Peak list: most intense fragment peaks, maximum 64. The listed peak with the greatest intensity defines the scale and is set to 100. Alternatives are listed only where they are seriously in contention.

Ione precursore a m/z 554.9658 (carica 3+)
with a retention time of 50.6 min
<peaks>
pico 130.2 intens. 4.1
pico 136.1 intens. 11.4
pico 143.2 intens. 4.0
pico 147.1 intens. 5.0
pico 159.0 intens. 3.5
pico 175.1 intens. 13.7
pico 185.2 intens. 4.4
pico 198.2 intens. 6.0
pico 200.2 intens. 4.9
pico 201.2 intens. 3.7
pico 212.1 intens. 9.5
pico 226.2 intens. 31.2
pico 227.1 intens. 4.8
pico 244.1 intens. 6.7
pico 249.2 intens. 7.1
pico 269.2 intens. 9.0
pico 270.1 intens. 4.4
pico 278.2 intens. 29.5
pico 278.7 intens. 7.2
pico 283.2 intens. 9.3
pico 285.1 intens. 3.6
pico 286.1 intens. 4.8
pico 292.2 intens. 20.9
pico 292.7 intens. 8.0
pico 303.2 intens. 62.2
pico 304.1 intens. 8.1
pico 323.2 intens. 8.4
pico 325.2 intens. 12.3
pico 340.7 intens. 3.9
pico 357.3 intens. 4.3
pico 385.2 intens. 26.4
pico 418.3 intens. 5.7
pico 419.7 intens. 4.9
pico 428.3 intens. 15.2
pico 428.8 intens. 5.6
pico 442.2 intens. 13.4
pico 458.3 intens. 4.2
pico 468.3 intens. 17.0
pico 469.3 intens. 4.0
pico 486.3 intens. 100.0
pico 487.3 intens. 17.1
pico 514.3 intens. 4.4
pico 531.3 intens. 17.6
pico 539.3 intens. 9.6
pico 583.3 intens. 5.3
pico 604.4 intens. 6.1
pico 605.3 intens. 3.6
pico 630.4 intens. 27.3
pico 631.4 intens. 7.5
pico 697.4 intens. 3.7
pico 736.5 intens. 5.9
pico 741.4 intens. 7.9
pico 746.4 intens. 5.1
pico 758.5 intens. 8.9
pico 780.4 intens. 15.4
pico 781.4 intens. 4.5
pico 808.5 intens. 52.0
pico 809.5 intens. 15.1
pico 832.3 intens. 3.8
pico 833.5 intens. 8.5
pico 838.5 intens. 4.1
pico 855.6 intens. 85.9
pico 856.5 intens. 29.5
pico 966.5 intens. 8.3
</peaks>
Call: RIDTPPQPQVIDQR, firm
Share of listed intensity explained: 66%; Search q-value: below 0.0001; Protein's organism: Prymnesium parvum
Assignments:
<peaks>
pico 130.2 intens. 4.1 n/a
pico 136.1 intens. 11.4 b2(2+)
pico 143.2 intens. 4.0 n/a
pico 147.1 intens. 5.0 n/a
pico 159.0 intens. 3.5 n/a
pico 175.1 intens. 13.7 y1
pico 185.2 intens. 4.4 n/a
pico 198.2 intens. 6.0 n/a
pico 200.2 intens. 4.9 n/a
pico 201.2 intens. 3.7 n/a
pico 212.1 intens. 9.5 n/a
pico 226.2 intens. 31.2 n/a
pico 227.1 intens. 4.8 n/a
pico 244.1 intens. 6.7 n/a
pico 249.2 intens. 7.1 n/a
pico 269.2 intens. 9.0 n/a
pico 270.1 intens. 4.4 n/a
pico 278.2 intens. 29.5 n/a
pico 278.7 intens. 7.2 n/a
pico 283.2 intens. 9.3 n/a
pico 285.1 intens. 3.6 y2-18
pico 286.1 intens. 4.8 n/a
pico 292.2 intens. 20.9 b5(2+)
pico 292.7 intens. 8.0 n/a
pico 303.2 intens. 62.2 y2
pico 304.1 intens. 8.1 n/a
pico 323.2 intens. 8.4 n/a
pico 325.2 intens. 12.3 n/a
pico 340.7 intens. 3.9 n/a
pico 357.3 intens. 4.3 a3
pico 385.2 intens. 26.4 b3
pico 418.3 intens. 5.7 y3
pico 419.7 intens. 4.9 n/a
pico 428.3 intens. 15.2 y7(2+)
pico 428.8 intens. 5.6 n/a
pico 442.2 intens. 13.4 n/a
pico 458.3 intens. 4.2 a4
pico 468.3 intens. 17.0 b4-18
pico 469.3 intens. 4.0 n/a
pico 486.3 intens. 100.0 b4
pico 487.3 intens. 17.1 b4 isotope
pico 514.3 intens. 4.4 y4-17
pico 531.3 intens. 17.6 y4
pico 539.3 intens. 9.6 n/a
pico 583.3 intens. 5.3 b5
pico 604.4 intens. 6.1 n/a
pico 605.3 intens. 3.6 n/a
pico 630.4 intens. 27.3 y5
pico 631.4 intens. 7.5 y5 isotope
pico 697.4 intens. 3.7 y12(2+)
pico 736.5 intens. 5.9 n/a
pico 741.4 intens. 7.9 y6-17
pico 746.4 intens. 5.1 n/a
pico 758.5 intens. 8.9 y6
pico 780.4 intens. 15.4 n/a
pico 781.4 intens. 4.5 n/a
pico 808.5 intens. 52.0 b7
pico 809.5 intens. 15.1 b7 isotope
pico 832.3 intens. 3.8 n/a
pico 833.5 intens. 8.5 n/a
pico 838.5 intens. 4.1 n/a
pico 855.6 intens. 85.9 y7
pico 856.5 intens. 29.5 y7 isotope
pico 966.5 intens. 8.3 y8-17
</peaks>

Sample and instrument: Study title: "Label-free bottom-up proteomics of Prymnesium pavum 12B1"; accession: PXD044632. Sampled organism(s): Prymnesium parvum. Recorded for this sample: strain: 12B1; material: lyophilized cell pellet; extract: tryptic peptides (urea/SDS lysate). Digestion protease: trypsin. Fragmentation by HCD; spectra measured on Orbitrap Fusion. Low-resolution MS/MS; allow 0.5 m/z on fragment masses.